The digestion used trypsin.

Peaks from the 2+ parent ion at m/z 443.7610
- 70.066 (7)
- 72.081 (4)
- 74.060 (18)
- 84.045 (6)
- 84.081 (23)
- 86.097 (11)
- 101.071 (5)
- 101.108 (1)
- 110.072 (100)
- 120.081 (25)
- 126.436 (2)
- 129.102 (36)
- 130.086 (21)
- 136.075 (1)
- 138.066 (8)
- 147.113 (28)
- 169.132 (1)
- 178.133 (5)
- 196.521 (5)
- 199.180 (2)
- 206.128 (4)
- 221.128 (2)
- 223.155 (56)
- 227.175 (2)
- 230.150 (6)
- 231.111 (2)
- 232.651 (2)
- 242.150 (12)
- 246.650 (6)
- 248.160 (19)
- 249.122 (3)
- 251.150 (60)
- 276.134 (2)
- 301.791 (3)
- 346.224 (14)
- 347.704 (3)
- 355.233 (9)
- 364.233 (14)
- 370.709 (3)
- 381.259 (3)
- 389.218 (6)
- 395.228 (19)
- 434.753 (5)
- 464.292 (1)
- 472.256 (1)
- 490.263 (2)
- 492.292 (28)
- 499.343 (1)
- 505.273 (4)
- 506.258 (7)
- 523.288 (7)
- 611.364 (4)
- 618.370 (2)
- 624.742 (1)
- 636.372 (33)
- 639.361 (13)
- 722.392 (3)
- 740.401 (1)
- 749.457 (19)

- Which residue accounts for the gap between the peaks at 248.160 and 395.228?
  The gap amounts to 147.068; the matching residue is phenylalanine (F) at residue mass 147.068.

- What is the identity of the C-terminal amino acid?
  Lysine, symbol K.

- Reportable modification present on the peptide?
  Modifications to report: none.

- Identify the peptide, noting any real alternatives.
  - HLIQFTK, 0.99

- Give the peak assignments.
  y1 +K 147.11
y2 +T 248.16
y3 +F 395.23
y4 +Q 523.29
y5 +I 636.37
y6 +L 749.46
b2 +HL 251.15
b3 +I 364.23
b4 +Q 492.29
b4(2+) 246.65
b5 +F 639.36
b6(2+) +T 370.71
y1-H2O 129.10
y1-NH3 130.09
y2-H2O 230.15
y4-H2O 505.27
y4-NH3 506.26
b3-H2O 346.22
b6-H2O 722.39
a2 223.16
a5 611.36
p-H2O(2+) 434.75
LI-CO internal 199.18
FT-CO internal 221.13
LI internal 227.18
FT-H2O internal 231.11
IQ internal 242.15
FT internal 249.12
QF internal 276.13
LIQ internal 355.23
IQF internal 389.22
IQFT internal 490.26
immonium T 74.06
immonium Q-NH3 84.05
immonium K-NH3 84.08
immonium L/I 86.10
immonium Q 101.07
immonium K 101.11
immonium H 110.07
immonium F 120.08